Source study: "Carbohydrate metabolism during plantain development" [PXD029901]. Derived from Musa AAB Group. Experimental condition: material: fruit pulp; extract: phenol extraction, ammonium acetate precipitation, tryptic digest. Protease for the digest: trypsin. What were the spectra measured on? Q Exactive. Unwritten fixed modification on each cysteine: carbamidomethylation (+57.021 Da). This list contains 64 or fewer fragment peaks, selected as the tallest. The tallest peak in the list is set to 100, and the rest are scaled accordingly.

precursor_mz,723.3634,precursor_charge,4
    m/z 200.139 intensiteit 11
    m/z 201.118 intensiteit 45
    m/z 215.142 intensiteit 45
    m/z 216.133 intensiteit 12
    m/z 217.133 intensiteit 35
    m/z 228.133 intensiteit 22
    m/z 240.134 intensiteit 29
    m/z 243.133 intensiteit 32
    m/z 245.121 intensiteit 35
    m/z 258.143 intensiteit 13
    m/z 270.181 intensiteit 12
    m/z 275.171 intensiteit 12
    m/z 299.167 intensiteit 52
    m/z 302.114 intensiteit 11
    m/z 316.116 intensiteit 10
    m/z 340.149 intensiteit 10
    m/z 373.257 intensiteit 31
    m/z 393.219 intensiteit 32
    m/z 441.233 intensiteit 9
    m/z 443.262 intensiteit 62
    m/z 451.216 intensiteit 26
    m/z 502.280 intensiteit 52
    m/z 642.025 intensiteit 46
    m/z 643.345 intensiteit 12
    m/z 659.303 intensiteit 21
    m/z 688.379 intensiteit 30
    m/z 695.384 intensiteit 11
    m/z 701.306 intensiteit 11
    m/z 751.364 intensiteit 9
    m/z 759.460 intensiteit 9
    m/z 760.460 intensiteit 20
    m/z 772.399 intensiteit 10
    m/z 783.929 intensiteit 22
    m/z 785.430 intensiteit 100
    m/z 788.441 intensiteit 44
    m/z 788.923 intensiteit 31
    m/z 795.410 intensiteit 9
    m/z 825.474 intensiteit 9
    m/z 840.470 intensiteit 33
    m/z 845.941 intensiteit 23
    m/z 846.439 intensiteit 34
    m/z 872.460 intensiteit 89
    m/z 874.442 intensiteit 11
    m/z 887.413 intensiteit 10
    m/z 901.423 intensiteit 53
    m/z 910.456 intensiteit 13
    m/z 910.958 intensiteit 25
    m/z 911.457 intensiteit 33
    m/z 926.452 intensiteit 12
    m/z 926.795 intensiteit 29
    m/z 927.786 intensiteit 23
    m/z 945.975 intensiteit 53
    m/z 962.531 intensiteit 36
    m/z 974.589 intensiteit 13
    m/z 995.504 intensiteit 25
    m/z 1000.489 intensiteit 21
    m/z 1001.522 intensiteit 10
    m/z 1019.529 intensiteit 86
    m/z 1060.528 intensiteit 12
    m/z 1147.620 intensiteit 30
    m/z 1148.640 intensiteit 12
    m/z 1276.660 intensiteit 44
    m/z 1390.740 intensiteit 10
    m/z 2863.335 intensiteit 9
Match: ISKEGQEEVAEDWLEKFSPWEVVR (99%)
Modifications: none
Formula: C131H196N32O42
Cleavages seen: 15 of 23
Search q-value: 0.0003
Measured neutral mass: 2889.424 Da
Annotation: 785.430 is y6, 872.460 is y7, 1019.529 is y8, 901.423 is b8, 945.975 is y15(2+), 1276.660 is y10, 846.439 is y13(2+) M+1, 911.457 is y14(2+) M+2, 243.133 is internal LE, 393.219 is y6(2+), 373.257 is y3, 688.379 is y5, 1147.620 is y9, 926.795 is y23(3+) M+1, 451.216 is b8(2+), 910.958 is y14(2+) M+1, 995.504 is y16(2+), 845.941 is y13(2+), 1000.489 is b9, 910.456 is y14(2+), 258.143 is b5(2+), 926.452 is y23(3+), 216.133 is internal SK, 643.345 is b6, 695.384 is y11(2+), 302.114 is internal DW, 1001.522 is y8-H2O, 316.116 is internal AED, 441.233 is b4-NH3